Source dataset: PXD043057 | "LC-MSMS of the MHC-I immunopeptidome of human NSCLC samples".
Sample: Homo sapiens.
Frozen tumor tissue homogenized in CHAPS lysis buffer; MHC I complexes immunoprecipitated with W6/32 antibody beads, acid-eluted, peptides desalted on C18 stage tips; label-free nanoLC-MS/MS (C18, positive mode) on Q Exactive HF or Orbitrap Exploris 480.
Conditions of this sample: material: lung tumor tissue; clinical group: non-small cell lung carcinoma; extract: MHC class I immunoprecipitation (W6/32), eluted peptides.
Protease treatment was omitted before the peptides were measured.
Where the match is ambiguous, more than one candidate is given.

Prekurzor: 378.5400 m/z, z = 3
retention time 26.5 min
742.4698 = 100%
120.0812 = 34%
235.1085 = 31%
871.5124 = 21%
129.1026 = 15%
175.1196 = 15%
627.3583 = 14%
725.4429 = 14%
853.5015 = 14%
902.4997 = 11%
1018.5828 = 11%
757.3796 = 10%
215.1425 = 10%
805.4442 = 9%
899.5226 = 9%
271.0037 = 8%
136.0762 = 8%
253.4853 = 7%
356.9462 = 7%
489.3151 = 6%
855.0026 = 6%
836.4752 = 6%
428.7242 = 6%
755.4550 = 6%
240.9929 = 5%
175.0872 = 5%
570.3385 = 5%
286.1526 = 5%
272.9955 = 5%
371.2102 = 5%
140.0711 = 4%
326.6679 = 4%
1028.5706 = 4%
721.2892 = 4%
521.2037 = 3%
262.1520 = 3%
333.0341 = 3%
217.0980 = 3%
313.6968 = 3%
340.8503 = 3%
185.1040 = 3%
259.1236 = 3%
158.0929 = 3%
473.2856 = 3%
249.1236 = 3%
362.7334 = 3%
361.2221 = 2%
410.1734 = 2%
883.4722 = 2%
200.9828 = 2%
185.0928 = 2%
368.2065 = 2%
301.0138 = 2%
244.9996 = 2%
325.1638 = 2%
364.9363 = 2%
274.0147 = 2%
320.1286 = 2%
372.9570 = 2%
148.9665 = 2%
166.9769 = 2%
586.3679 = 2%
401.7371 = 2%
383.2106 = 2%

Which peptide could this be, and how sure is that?
DFEPRKVSR (confidence 99%)

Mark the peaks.
742.4698 [y6] | 120.0812 [imm. F] | 235.1085 [a2] | 871.5124 [y7] | 175.1196 [y1] | 725.4429 [y6-NH3] | 853.5015 [y7-H2O] | 1018.5828 [y8] | 489.3151 [y4] | 262.1520 [y2] | 158.0929 [y1-NH3] | 362.7334 [y6-H2O²⁺] | 361.2221 [y3]

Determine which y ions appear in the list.
y1, y2, y3, y4, y6, y7 and y8.

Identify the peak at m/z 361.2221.
The peak at m/z 361.2221 is the ion y3, which here means the last 3 residues (VSR), charge 1+.